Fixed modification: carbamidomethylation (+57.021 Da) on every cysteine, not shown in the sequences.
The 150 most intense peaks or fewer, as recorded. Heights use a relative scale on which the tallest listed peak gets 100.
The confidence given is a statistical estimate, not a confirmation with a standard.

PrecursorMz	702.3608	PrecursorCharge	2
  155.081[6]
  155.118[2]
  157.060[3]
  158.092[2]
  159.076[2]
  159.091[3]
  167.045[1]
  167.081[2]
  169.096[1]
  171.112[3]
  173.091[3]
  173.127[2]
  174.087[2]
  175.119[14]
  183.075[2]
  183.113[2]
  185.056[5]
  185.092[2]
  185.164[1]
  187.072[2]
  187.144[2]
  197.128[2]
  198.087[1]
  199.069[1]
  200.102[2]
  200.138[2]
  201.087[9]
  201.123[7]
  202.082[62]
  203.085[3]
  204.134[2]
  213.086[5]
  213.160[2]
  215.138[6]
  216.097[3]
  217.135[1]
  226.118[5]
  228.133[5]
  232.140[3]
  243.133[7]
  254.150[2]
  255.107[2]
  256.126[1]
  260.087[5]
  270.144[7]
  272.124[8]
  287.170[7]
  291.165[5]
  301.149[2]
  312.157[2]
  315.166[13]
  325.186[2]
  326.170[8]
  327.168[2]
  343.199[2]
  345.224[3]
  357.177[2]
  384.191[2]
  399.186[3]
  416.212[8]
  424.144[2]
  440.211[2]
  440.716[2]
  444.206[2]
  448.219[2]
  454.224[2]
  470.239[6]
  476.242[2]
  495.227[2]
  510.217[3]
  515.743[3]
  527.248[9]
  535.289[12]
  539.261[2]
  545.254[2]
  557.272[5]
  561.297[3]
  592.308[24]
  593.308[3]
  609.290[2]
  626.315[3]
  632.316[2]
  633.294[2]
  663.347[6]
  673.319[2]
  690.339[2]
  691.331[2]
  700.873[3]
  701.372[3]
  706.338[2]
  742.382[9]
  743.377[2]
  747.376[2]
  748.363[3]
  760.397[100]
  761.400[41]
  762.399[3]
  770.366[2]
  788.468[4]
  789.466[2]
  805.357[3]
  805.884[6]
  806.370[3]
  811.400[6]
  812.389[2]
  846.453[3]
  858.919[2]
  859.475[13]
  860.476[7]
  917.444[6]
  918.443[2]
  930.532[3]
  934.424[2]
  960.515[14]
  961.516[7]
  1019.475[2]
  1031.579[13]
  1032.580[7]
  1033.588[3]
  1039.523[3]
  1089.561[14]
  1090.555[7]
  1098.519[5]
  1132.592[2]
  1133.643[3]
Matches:
- SNIETVPAGPFSGK | confident
Mods: none; Precursor mass error: -1.6 ppm; Intensity explained: 64%; Precursor neutral mass: 1402.707 Da
Marked peaks:
* 155.08 = internal-GP
* 169.10 = internal-PA
* 173.13 = internal-TV-CO
* 174.09 = a2
* 183.11 = internal-TV-H2O
* 185.06 = b2-NH3
* 197.13 = internal-VP
* 200.14 = internal-NI-CO
* 201.12 = internal-TV
* 202.08 = b2
* 203.09 = b2 13C
* 204.13 = y2
* 215.14 = internal-IE-CO
* 226.12 = internal-PAG
* 228.13 = internal-NI
* 243.13 = internal-IE
* 287.17 = a3
* 291.17 = y3
* 315.17 = b3
* 325.19 = internal-VPAG
* 357.18 = internal-NIE
* 416.21 = a4
* 444.21 = b4
* 470.24 = internal-PAGPF
* 527.25 = b5-H2O
* 535.29 = y5
* 545.25 = b5
* 557.27 = internal-PAGPFS
* 592.31 = y6
* 593.31 = y6 13C
* 626.32 = b6-H2O
* 663.35 = y7
* 742.38 = y8-H2O
* 760.40 = y8
* 761.40 = y8 13C
* 762.40 = y8 13C2
* 859.48 = y9
* 860.48 = y9 13C
* 960.52 = y10
* 961.52 = y10 13C
* 1089.56 = y11
* 1090.56 = y11 13C

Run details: Species listed for the study: Alteromonas macleodii and Ruegeria pomeroyi DSS-3. Sample conditions: strain: DSS-3; material: cells; medium: acetate. Proteins were proteolysed with trypsin. Instrument: Orbitrap Fusion.